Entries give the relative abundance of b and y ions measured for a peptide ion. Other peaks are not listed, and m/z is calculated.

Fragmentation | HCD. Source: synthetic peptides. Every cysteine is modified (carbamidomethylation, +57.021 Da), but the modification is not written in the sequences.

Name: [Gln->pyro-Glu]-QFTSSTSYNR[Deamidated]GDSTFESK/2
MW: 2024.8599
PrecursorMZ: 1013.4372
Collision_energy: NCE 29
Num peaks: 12
147.113 80 y1
234.145 539 y2
360.155 410 b3
363.187 210 y3
447.187 470 b4
510.256 90 y4
611.304 110 y5
698.336 280 y6
813.362 120 y7
870.384 999 y8
1141.512 140 y10
1391.607 140 y12

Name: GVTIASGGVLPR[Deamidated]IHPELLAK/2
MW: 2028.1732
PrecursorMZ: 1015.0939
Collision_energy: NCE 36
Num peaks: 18
147.113 60 y1
157.097 220 b2
218.150 60 y2
258.145 899 b3
331.234 110 y3
371.229 110 b4
442.266 40 b5
444.318 40 y4
573.361 50 y5
586.320 50 b7
587.851 40 y10^2
643.341 110 b8
670.413 999 y6
742.409 50 b9
807.472 450 y7
920.556 260 y8
1174.694 270 y10
1287.778 50 y11

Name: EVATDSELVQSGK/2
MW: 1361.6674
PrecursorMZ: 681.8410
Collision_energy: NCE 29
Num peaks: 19
147.113 20 y1
204.134 90 y2
229.118 410 b2
291.166 300 y3
300.155 100 b3
401.203 100 b4
419.225 380 y4
516.230 20 b5
518.293 270 y5
532.267 50 y10^2
567.786 40 y11^2
631.377 270 y6
760.420 190 y7
845.389 20 b8
847.452 490 y8
944.457 60 b9
962.479 679 y9
1063.527 619 y10
1134.564 999 y11

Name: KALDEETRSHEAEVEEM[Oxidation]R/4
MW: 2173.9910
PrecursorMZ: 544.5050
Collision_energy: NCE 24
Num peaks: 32
175.119 10 y1
290.623 10 y4^2
322.154 50 y2
340.158 90 y5^2
404.679 20 y6^2
428.250 30 b4
432.877 140 b11^3
440.197 20 y7^2
451.197 110 y3
456.557 230 b12^3
497.228 110 y12^3
499.571 380 b13^3
504.719 10 y8^2
532.594 160 b14^3
540.242 999 y13^3
575.608 90 b15^3
580.240 260 y4
583.257 70 y14^3
584.291 90 b10^2
618.622 30 b16^3
621.599 10 y15^3
648.813 70 b11^2
659.294 80 y16^3
679.308 150 y5
682.973 220 y17^3
684.331 50 b12^2
686.336 30 b6
748.852 210 b13^2
798.387 40 b14^2
808.351 90 y6
862.908 10 b15^2
879.388 30 y7

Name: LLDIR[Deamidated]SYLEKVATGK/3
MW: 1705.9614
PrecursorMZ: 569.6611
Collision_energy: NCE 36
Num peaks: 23
147.113 180 y1
204.134 440 y2
227.175 569 b2
302.195 10 y6^2
305.182 460 y3
342.202 569 b3
376.219 519 y4
423.258 110 y8^2
455.286 20 b4
475.287 420 y5
504.790 150 y9^2
548.306 579 y10^2
603.382 420 y6
626.848 120 y11^2
683.390 60 y12^2
699.404 40 b6
732.425 699 y7
740.904 70 y13^2
797.446 10 y14^2
845.509 539 y8
1008.572 330 y9
1095.604 999 y10
1252.690 30 y11

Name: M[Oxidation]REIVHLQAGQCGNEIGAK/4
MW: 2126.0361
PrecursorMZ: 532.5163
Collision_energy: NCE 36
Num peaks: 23
147.113 260 y1
218.150 110 y2
275.171 589 y3
341.852 10 b8^3
388.255 340 y4
391.703 709 b6^2
424.700 20 y8^2
433.186 10 b3
448.245 310 b7^2
512.274 999 b8^2
517.298 210 y5
546.270 80 b4
547.792 529 b9^2
576.303 619 b10^2
631.341 250 y6
640.332 260 b11^2
645.339 320 b5
688.362 420 y7
748.858 20 b13^2
782.398 210 b6
848.393 150 y8
895.482 120 b7
1023.540 20 b8

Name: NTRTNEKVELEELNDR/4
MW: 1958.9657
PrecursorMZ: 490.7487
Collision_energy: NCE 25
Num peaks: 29
175.119 100 y1
202.598 20 y3^2
216.098 30 b2
259.140 130 y4^2
290.146 130 y2
323.661 20 y5^2
358.184 10 b9^3
372.199 30 b3
395.879 10 b10^3
404.189 999 y3
438.893 50 b11^3
472.251 40 b8^2
473.247 40 b4
481.907 30 b12^3
517.273 549 y4
536.773 250 b9^2
582.299 30 y14^3
587.290 40 b5
593.315 470 b10^2
615.982 60 y15^3
646.315 440 y5
657.836 440 b11^2
716.332 110 b6
722.357 599 b12^2
775.358 40 y6
778.899 20 b13^2
844.427 20 b7
943.496 20 b8
1072.538 20 b9

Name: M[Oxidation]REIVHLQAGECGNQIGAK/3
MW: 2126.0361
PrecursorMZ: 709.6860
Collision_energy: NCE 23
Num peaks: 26
147.113 100 y1
218.150 60 y2
275.171 270 y3
391.703 400 b6^2
448.245 410 b7^2
512.274 999 b8^2
547.792 739 b9^2
552.759 60 y11^2
576.303 230 b10^2
616.788 70 y12^2
640.824 320 b11^2
645.339 90 b5
673.330 360 y13^2
687.378 100 y7
720.840 60 b12^2
741.860 70 y14^2
782.398 250 b6
847.409 210 y8
870.401 210 b15^2
895.482 160 b7
926.943 200 b16^2
976.452 80 y9
990.973 80 b18^2
1033.473 480 y10
1104.510 669 y11
1232.569 200 y12

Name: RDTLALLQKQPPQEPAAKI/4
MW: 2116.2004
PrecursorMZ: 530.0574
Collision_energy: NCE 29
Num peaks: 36
132.102 20 y1
250.166 430 y5^2
260.197 140 y2
279.156 20 b5^2
331.234 100 y3
335.698 70 b6^2
373.183 50 b3
389.900 10 b10^3
392.240 70 b7^2
402.271 90 y4
427.243 10 y8^2
456.269 10 b8^2
475.769 100 y9^2
486.267 200 b4
499.324 999 y5
520.317 40 b9^2
540.302 90 b14^3
557.304 759 b5
584.346 340 b10^2
603.846 50 y11^2
628.366 90 y6
632.872 80 b11^2
667.875 110 y12^2
670.388 919 b6
681.399 20 b12^2
724.417 100 y13^2
745.428 120 b13^2
756.425 20 y7
780.959 20 y14^2
783.472 220 b7
809.949 180 b14^2
853.478 40 y8
911.531 130 b8
950.531 160 y9
1039.626 70 b9
1167.684 20 b10

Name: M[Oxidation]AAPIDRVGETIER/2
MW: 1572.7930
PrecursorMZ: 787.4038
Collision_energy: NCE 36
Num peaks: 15
175.119 759 y1
219.080 250 b2
290.117 170 b3
304.162 30 y2
417.246 20 y3
480.267 999 y8^2
518.293 240 y4
537.781 40 y9^2
642.849 240 y11^2
678.367 140 y12^2
704.357 200 y6
713.886 270 y13^2
803.426 170 y7
1056.514 80 b10
1399.689 30 b13

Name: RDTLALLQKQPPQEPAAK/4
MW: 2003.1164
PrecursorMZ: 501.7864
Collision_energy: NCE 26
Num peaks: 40
147.113 40 y1
193.624 60 y4^2
218.150 50 y2
243.637 20 b4^2
279.156 70 b5^2
289.187 30 y3
335.698 70 b6^2
370.701 60 y7^2
373.183 140 b3
386.240 430 y4
389.900 30 b10^3
392.240 70 b7^2
407.891 10 y11^3
419.227 300 y8^2
445.586 130 y12^3
483.280 40 y13^3
486.267 350 b4
515.282 140 y5
520.317 30 b9^2
540.302 30 b14^3
547.304 200 y10^2
557.304 999 b5
584.346 519 b10^2
611.333 380 y11^2
632.872 60 b11^2
643.341 100 y6
667.875 539 y12^2
670.388 889 b6
681.399 30 b12^2
724.417 200 y13^2
740.394 210 y7
745.428 50 b13^2
759.936 80 y14^2
783.472 110 b7
809.949 30 b14^2
837.446 430 y8
911.531 70 b8
965.505 50 y9
1039.626 70 b9
1093.600 20 y10

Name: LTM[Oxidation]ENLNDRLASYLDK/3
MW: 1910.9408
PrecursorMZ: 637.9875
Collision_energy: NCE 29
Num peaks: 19
147.113 90 y1
215.139 160 b2
262.140 80 y2
362.174 10 b3
375.224 50 y3
483.274 20 y8^2
491.217 10 b4
538.287 20 y4
540.788 20 y9^2
597.809 110 y10^2
625.319 40 y5
654.351 90 y11^2
696.356 20 y6
711.373 260 y12^2
775.894 619 y13^2
809.440 10 y7
849.412 999 y14^2
883.425 10 b15^2
899.936 579 y15^2